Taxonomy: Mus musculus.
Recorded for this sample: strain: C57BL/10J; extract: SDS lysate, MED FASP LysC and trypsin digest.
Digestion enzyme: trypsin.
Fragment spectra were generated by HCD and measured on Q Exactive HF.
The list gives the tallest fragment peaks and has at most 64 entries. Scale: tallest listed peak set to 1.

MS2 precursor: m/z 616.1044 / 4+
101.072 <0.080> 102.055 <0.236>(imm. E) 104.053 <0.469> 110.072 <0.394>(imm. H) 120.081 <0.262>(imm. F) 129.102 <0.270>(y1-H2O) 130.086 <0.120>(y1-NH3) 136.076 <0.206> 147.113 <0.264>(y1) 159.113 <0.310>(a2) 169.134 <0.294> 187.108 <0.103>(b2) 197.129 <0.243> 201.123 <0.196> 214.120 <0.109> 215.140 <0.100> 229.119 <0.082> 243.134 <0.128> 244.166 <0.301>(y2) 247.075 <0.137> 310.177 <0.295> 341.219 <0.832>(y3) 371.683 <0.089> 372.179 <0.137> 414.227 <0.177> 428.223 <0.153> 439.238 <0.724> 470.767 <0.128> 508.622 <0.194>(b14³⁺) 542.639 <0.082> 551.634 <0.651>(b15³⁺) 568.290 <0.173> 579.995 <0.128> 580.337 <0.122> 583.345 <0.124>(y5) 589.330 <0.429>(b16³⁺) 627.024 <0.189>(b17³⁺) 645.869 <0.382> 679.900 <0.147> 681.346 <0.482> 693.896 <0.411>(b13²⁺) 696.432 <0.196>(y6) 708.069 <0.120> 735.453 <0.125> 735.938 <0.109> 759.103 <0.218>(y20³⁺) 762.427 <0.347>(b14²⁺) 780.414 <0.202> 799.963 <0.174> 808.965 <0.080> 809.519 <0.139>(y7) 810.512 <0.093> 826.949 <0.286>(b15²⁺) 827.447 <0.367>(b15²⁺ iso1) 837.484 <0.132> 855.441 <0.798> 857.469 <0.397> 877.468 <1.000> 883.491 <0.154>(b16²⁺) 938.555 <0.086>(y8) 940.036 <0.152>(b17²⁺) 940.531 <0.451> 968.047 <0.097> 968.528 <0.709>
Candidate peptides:
1. SVLEAIRGRLGSFHELLLEPPK (good)
Modified residues: none
Chemical formula: C112H185N31O31
Calculated mass: 2460.3853 Da
Matched intensity: 42%
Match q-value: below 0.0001
Neutral mass: 2460.388 Da
Probable co-eluting peptide: MDELRPLIPVLEEYK/3 at m/z 615.67, with b2 = 247.075 | y2 = 310.177 | y5 = 681.346 | y6 = 780.414 | b7 = 855.441 | y7 = 877.468 | b8 = 968.528